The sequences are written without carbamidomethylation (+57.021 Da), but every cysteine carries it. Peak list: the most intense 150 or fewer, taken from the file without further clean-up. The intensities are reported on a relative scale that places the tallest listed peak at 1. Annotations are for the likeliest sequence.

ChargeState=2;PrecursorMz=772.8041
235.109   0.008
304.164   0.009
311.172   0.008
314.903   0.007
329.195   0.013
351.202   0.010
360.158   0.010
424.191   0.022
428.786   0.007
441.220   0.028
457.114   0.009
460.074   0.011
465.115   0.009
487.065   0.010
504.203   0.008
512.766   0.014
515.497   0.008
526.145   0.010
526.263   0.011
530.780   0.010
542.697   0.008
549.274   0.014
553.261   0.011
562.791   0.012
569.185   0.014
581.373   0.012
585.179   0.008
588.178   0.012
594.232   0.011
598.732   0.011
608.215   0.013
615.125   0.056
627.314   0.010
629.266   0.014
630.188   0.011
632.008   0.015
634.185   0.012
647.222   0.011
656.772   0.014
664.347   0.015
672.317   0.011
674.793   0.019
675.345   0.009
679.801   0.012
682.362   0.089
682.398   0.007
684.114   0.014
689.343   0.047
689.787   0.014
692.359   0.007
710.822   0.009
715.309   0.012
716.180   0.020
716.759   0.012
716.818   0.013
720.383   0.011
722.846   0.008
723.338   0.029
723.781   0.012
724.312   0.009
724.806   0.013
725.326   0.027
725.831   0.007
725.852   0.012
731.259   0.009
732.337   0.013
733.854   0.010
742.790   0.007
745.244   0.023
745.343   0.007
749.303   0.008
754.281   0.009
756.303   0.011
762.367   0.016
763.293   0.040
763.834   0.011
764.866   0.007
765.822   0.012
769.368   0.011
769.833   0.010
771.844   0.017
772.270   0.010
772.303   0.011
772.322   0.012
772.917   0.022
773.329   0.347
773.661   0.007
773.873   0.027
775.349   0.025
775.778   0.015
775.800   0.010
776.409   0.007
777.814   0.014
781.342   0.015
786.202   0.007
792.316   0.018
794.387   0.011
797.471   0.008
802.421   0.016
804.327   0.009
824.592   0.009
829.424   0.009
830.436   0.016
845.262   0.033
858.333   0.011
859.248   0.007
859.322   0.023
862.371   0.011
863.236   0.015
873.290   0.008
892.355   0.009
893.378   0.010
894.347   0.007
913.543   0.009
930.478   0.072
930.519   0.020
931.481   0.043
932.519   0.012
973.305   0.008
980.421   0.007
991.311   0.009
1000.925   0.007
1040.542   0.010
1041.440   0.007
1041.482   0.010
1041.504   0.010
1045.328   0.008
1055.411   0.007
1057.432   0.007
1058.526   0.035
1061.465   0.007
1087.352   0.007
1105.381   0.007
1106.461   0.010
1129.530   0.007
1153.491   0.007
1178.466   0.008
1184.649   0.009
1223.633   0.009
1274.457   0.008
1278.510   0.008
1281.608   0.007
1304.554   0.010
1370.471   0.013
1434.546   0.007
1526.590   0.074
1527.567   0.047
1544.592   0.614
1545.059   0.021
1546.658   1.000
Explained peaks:
y2+ 304.16
y3-NH3+ 424.19
y3+ 441.22
b2+ 487.07
b3+ 615.13
y5-H2O+ 664.35
y5+ 682.36
b4+ 716.18
y6+ 829.42
b5+ 863.24
y7+ 930.48
y7+ iso1 931.48
b6-H2O+ 973.31
b6+ 991.31
y8-H2O+ 1040.54
y8-NH3+ 1041.50
y8+ 1058.53
b7-NH3+ 1087.35
b9+ 1370.47
parent+ 1544.59
Top candidate: Y[Phospho]Y[Phospho]QTFQIHER
Confidence: probable, 90%
Modified residues: phosphorylation on Y1 and phosphorylation on Y2; Chemical formula: C64H91N17O24P2; Calculated monoisotopic mass: 1543.5898 Da; Error: +2.5 ppm; Intensity explained: 27%; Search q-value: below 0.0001; From protein: Zinc finger protein 709 (ZNF709, Q8N972); Measured neutral mass: 1543.594 Da; Order not fixed by the main ion series: none

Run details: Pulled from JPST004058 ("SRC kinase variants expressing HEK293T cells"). Sample: Homo sapiens. Sample details: strain: HEK293T; material: cell lysate; extract: TiO2 phosphopeptide enrichment. Proteins were digested with trypsin.